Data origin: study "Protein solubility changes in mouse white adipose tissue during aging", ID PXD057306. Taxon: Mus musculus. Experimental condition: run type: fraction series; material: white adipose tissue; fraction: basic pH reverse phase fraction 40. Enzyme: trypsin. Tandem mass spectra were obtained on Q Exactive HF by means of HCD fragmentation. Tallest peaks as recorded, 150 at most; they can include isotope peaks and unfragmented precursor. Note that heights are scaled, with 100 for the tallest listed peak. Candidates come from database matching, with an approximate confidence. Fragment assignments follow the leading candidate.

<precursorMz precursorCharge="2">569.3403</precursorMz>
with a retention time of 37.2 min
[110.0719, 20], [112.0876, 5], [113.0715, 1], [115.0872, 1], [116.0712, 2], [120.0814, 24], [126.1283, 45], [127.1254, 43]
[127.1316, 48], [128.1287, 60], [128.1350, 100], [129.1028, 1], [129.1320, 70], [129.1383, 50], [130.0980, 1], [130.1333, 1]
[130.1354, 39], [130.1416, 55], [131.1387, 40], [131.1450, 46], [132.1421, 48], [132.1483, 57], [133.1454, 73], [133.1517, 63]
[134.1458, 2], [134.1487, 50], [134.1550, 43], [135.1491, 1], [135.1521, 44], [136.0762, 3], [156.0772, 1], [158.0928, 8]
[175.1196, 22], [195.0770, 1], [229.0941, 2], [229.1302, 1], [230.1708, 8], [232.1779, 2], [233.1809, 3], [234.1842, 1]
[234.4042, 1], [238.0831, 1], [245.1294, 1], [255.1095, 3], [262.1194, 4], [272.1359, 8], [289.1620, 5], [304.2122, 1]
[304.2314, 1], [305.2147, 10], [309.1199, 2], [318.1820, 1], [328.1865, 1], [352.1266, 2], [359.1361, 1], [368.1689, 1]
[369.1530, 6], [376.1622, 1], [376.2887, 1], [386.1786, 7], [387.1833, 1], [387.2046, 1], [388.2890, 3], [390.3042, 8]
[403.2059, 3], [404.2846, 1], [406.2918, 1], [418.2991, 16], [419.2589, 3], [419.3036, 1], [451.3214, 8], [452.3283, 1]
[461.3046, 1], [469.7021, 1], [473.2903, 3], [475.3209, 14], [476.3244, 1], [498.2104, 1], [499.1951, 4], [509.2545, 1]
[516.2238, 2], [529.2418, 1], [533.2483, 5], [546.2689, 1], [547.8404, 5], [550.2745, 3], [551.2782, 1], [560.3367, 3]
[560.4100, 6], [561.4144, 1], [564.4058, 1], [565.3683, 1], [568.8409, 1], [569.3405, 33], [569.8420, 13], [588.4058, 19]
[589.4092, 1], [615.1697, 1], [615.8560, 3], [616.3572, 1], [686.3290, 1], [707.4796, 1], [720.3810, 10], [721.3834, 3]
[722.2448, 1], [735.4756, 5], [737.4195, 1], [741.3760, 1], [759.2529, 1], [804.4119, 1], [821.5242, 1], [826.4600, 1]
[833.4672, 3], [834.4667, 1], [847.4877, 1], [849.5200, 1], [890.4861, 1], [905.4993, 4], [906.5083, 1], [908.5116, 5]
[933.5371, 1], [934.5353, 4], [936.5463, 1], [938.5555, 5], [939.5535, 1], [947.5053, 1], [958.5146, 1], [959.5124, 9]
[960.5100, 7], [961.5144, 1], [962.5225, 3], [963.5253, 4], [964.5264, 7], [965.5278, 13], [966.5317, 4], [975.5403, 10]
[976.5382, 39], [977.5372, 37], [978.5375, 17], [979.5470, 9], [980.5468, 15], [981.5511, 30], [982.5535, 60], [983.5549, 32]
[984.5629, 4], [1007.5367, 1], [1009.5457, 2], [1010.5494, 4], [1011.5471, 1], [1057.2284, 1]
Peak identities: 175.12 [y(1)], 289.16 [y(2)], 403.21 [y(3)], 550.27 [y(4)], 720.38 [y(6)], 418.30 [b(1)], 475.32 [b(2)], 588.41 [b(3)], 735.48 [b(4)], 849.52 [b(5)], 158.09 [y(1)-17], 272.14 [y(2)-17], 386.18 [y(3)-17], 533.25 [y(4)-17], 390.30 [a(1)], 560.41 [a(3)], 707.48 [a(4)], 821.52 [a(5)], 560.34 [precursor-18^2+], 569.34 [precursor^2+], 318.18 [internal GLF], 376.16 [internal FNN], 112.09 [imm R-17], 120.08 [imm F], 305.21 [tag ion], 126.13 [tag reporter], 127.13 [tag reporter], 127.13 [tag reporter], 128.13 [tag reporter], 128.14 [tag reporter], 129.13 [tag reporter], 129.14 [tag reporter], 130.13 [tag reporter], 130.14 [tag reporter], 130.14 [tag reporter], 131.14 [tag reporter], 131.15 [tag reporter], 132.14 [tag reporter], 132.15 [tag reporter], 133.15 [tag reporter], 133.15 [tag reporter], 134.15 [tag reporter], 134.15 [tag reporter], 134.16 [tag reporter], 135.15 [tag reporter], 135.15 [tag reporter], 387.18 [y(3)-17 iso1], 419.30 [b(1) iso1], 476.32 [b(2) iso1], 551.28 [y(4) iso1], 561.41 [a(3) iso1], 569.84 [precursor^2+ iso1], 589.41 [b(3) iso1], 721.38 [y(6) iso1]
Shortlist:
1. (+304.21)-IGLFNNR (0.99)
Modified residues: a TMTpro tag on the N-terminus
Formula: C45[13C]7H85N13[15N]2O13
Theoretical neutral mass: 1136.6627 Da
Precursor mass error: +3.0 ppm
Intensity explained: 73%
Source protein: Glycogen [starch] synthase, liver (Gys2, Q8VCB3)
Measured neutral mass: 1136.666 Da